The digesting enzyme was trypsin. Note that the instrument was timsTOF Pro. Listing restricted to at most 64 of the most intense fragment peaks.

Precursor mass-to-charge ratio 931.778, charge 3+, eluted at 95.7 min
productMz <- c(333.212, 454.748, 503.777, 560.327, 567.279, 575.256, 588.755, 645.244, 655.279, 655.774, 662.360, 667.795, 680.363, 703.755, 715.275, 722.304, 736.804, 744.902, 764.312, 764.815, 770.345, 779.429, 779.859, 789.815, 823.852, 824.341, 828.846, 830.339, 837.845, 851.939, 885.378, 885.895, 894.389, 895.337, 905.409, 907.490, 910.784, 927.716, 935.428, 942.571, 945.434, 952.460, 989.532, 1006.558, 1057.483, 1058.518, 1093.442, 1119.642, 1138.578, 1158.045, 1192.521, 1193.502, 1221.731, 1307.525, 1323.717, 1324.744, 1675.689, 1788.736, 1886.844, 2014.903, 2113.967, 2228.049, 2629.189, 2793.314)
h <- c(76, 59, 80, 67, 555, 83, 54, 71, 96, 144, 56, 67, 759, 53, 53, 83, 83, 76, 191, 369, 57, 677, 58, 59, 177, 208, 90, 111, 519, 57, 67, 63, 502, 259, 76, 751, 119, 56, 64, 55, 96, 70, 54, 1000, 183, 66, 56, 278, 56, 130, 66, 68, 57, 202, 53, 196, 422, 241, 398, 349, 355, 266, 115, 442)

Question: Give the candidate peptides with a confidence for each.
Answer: FEHAC[Carbamidomethyl]YSPTVDYGFIVQVISM[Oxidation]SVK
Match probability: 99%

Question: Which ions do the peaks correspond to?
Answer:
- y3, 333.212
- y9^2, 503.777
- y10^2, 560.327
- y5, 567.279
- b5, 645.244
- y6, 680.363
- b13^2, 764.312
- y7, 779.429
- b14-H2O^2, 828.846
- b14^2, 837.845
- b15-H2O^2, 885.378
- b15^2, 894.389
- b7, 895.337
- y8, 907.490
- y9-NH3, 989.532
- y9, 1006.558
- b18^2, 1057.483
- b9, 1093.442
- y10, 1119.642
- b11, 1307.525
- y12, 1323.717
- b16, 1886.844
- b17, 2014.903
- b18, 2113.967
- b23-H2O, 2629.189
- parent, 2793.314

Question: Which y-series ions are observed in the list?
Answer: y3, y5, y6, y7, y8, y9, y10 and y12.